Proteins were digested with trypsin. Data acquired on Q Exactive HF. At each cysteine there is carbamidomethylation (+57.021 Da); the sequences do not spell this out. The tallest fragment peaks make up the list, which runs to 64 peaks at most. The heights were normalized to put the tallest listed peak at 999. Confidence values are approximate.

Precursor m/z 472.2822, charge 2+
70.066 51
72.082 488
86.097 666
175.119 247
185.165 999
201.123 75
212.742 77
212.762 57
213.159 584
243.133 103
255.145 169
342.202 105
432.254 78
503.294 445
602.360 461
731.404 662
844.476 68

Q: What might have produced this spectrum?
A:
- VLEVAASVR	firm

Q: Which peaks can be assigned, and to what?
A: 72.082 (imm(V)), 86.097 (imm(L/I)), 175.119 (y1), 185.165 (a2), 213.159 (b2), 243.133 (LE internal), 342.202 (b3), 432.254 (y4), 503.294 (y5), 602.360 (y6), 731.404 (y7), 844.476 (y8)

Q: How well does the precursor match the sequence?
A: The error is 0.0 ppm relative to the theoretical m/z of 472.2822.

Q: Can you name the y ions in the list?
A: y1, y4, y5, y6, y7 and y8.